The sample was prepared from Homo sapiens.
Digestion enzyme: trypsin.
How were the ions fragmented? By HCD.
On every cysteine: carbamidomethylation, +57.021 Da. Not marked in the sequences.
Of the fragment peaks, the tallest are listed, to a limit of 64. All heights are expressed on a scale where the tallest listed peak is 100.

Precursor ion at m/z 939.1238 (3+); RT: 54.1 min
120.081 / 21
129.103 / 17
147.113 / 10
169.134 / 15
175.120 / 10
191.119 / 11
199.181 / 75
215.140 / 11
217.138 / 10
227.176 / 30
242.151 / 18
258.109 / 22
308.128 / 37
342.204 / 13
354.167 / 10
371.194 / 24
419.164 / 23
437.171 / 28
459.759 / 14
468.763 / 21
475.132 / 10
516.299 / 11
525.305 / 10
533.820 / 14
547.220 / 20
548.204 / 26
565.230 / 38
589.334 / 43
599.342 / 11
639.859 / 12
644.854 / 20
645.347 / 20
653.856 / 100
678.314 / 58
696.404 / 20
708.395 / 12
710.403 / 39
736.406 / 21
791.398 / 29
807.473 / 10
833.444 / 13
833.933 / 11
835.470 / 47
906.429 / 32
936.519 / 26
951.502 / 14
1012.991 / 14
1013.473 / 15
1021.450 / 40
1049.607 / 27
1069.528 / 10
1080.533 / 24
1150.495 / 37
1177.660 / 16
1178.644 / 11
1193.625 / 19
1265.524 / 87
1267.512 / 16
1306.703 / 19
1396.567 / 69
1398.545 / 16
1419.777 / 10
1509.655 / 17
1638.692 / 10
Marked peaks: {"147.113": "y(1) +K", "565.230": "y(4) +Q(+0.98)EC", "678.314": "y(5) +L", "791.398": "y(6) +I", "906.429": "y(7) +D", "1021.450": "y(8) +D", "1150.495": "y(9) +E", "1265.524": "y(10) +D", "1396.567": "y(11) +M", "1509.655": "y(12) +L", "1638.692": "y(13) +E", "227.176": "b(2) +LL", "342.204": "b(3) +D", "599.342": "b(5) +KE", "736.406": "b(6) +H", "835.470": "b(7) +V", "936.519": "b(8) +T", "468.763": "b(8)²⁺", "1049.607": "b(9) +L", "525.305": "b(9)²⁺", "1177.660": "b(10) +Q", "589.334": "b(10)²⁺", "1306.703": "b(11) +E", "653.856": "b(11)²⁺", "1419.777": "b(12) +L", "710.403": "b(12)²⁺", "1069.528": "b(18)²⁺", "129.103": "y(1)-H2O", "419.164": "y(3)-NH3", "547.220": "y(4)-H2O", "548.204": "y(4)-NH3", "459.759": "b(8)-H2O²⁺", "516.299": "b(9)-H2O²⁺", "644.854": "b(11)-H2O²⁺", "645.347": "b(11)-NH3²⁺", "199.181": "a(2)", "807.473": "a(7)", "215.140": "int(TL)", "242.151": "int(LQ)", "258.109": "int(QE)", "371.194": "int(LQE)", "475.132": "int(DEDD)"}
Possible sequences:
- LLDKEHVTLQELMDEDDILQ(+0.98)ECK (99%)
Molecular formula: C119H195N29O45S2; Calculated mass: 2814.3303 Da; Precursor mass error: +6.8 ppm; Source protein: Serine/threonine-protein phosphatase 6 regulatory subunit 2 (PPP6R2, O75170); Taxon: Homo sapiens; Neutral mass: 2814.350 Da; Residues whose order the peaks leave open: K4-E5, Q20-C22